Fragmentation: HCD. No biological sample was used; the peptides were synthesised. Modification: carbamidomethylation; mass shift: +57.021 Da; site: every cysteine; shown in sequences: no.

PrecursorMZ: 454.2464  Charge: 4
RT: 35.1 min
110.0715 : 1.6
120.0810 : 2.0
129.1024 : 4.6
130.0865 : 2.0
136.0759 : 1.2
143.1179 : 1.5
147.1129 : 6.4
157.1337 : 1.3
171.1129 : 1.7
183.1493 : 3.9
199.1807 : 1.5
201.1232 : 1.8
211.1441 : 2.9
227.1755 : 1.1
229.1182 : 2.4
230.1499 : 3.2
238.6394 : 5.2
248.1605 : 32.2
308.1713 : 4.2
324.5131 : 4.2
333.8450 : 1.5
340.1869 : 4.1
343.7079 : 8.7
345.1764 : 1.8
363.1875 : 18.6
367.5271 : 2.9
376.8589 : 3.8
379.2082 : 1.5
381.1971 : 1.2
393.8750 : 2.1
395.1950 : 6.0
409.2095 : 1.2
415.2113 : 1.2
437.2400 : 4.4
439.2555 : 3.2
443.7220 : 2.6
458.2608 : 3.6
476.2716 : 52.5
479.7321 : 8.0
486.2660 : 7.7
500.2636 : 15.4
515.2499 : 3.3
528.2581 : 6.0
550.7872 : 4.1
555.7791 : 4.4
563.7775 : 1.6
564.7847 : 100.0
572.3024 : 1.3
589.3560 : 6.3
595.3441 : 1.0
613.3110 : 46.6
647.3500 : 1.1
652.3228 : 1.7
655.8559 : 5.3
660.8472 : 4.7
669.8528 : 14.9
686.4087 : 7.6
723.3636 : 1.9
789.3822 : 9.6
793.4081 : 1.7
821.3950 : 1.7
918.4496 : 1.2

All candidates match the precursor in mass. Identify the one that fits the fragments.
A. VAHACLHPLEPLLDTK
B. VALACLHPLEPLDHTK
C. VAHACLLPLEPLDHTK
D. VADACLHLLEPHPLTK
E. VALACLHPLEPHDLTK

A = VAHACLHPLEPLLDTK. Matched ions (b and y): 23 for A, 4 for B, 7 for C, 4 for D and 7 for E.

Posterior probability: 99%
Peak assignments: 147.1129 y(1), 248.1605 y(2), 363.1875 y(3), 476.2716 y(4), 238.6394 y(4)^2, 589.3560 y(5), 686.4087 y(6), 343.7079 y(6)^2, 572.3024 y(15)^3, 171.1129 b(2), 308.1713 b(3), 379.2082 b(4), 652.3228 b(6), 789.3822 b(7), 395.1950 b(7)^2, 443.7220 b(8)^2, 500.2636 b(9)^2, 333.8450 b(9)^3, 564.7847 b(10)^2, 376.8589 b(10)^3, 613.3110 b(11)^2, 409.2095 b(11)^3, 669.8528 b(12)^2, 129.1024 y(1)-H2O, 130.0865 y(1)-NH3, 230.1499 y(2)-H2O, 345.1764 y(3)-H2O, 458.2608 y(4)-H2O, 555.7791 b(10)-H2O^2, 660.8472 b(12)-H2O^2, 143.1179 a(2), 183.1493 int. PL-CO, 199.1807 int. LL-CO, 201.1232 int. LD-CO, 211.1441 int. PL, 227.1755 int. LL, 229.1182 int. LD, 340.1869 int. PLE, 437.2400 int. PLEP, 439.2555 int. PLLD, 110.0715 H immonium